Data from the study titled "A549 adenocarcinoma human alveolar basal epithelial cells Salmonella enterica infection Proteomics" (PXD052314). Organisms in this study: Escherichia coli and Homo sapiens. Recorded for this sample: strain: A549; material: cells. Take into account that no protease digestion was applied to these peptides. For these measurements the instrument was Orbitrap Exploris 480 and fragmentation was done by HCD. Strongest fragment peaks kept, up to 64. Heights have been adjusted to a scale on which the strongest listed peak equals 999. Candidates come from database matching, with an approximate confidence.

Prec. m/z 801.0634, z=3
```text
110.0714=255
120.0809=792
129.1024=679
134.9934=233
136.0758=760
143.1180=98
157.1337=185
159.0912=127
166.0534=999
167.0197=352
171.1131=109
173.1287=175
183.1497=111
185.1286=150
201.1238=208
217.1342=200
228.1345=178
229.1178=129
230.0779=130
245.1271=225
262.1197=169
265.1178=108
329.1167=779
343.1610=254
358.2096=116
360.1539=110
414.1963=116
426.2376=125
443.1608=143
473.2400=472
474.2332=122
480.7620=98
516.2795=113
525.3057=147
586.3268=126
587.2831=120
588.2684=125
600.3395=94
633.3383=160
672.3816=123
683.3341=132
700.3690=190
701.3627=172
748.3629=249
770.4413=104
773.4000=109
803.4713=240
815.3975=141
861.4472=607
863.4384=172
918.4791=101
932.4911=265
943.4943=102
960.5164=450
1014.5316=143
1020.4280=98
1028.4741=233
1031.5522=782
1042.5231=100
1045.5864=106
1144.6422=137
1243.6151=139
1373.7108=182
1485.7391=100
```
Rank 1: FNSGKVDIVAINDPFIDLNYM[+15.9949]
Reliability: 0.99
Could also be: none close
Modified residues: oxidation on M21
Elemental formula: C109H165N25O34S
Monoisotopic mass: 2400.1671 Da
Precursor mass error: +0.5 ppm
Share of listed intensity explained: 67%
Cleavages seen: 11 of 20
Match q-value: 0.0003
Protein match: Glyceraldehyde-3-phosphate dehydrogenase (GAPDH, P04406)
Observed mass: 2400.168 Da
Residues whose order the peaks leave open: F1-N2, S3-V6, N12-D13, P14-L18
Fragment annotation: 166.0534 (y1+), 329.1167 (y2+), 443.1608 (y3+), 1028.4741 (y8+), 262.1197 (b2+), 633.3383 (b6+), 748.3629 (b7+), 861.4472 (b8+), 960.5164 (b9+), 480.7620 (b9++), 1031.5522 (b10+), 516.2795 (b10++), 1144.6422 (b11+), 1373.7108 (b13+), 265.1178 (y2-CH4SO+), 943.4943 (b9-NH3+), 1014.5316 (b10-NH3+), 143.1180 (internal-VA-CO), 157.1337 (internal-AI-CO), 171.1131 (internal-VA), 185.1286 (internal-AI), 201.1238 (internal-DI-CO), 217.1342 (internal-PF-CO), 228.1345 (internal-IN), 229.1178 (internal-DI), 230.0779 (internal-ND), 245.1271 (internal-PF), 343.1610 (internal-IND), 360.1539 (internal-DPF), 414.1963 (internal-AIND), 473.2400 (internal-DPFI), 586.3268 (internal-PFIDL), 700.3690 (internal-PFIDLN), 120.0809 (immonium F), 136.0758 (immonium Y)